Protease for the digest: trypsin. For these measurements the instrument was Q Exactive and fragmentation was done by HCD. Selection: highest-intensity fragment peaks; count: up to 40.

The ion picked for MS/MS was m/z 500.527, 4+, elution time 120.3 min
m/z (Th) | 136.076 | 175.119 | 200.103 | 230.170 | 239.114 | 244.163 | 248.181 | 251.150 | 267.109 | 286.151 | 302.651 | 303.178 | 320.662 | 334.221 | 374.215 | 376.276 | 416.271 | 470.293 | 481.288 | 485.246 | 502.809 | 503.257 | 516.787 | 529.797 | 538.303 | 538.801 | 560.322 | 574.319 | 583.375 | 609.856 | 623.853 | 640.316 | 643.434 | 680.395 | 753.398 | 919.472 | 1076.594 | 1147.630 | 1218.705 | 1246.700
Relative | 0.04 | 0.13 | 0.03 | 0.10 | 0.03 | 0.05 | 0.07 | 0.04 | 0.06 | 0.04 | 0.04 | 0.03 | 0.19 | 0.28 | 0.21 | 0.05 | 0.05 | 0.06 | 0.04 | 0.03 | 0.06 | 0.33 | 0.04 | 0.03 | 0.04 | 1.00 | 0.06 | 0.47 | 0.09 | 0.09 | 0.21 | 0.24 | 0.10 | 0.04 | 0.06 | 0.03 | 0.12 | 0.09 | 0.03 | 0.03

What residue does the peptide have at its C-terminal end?
R, arginine.

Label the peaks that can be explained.
y1 = 175.119 | y2 = 303.178 | y3 = 374.215 | y4 = 503.257 | y5 = 640.316 | y5++ = 320.662 | y6 = 753.398 | b2++ = 244.163 | b6++ = 481.288 | b7 = 1076.594 | b7++ = 538.801 | b8 = 1147.630 | b8++ = 574.319 | b9 = 1246.700 | b9++ = 623.853 | b10++ = 680.395 | y2-NH3 = 286.151 | y4-H2O = 485.246 | b2-NH3 = 470.293 | b3-NH3 = 583.375 | b7-H2O++ = 529.797 | a9 = 1218.705 | int. AQ = 200.103 | int. HE-CO = 239.114 | int. LH = 251.150 | int. HE = 267.109 | immonium Y = 136.076 | cleaved tag = 230.170

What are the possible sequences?
(+229.16)-TRLPYTDAVLHEAQR (confident, 99%)

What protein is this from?
Cytochrome P450 2S1 (CYP2S1, Q96SQ9), residues 348 to 362.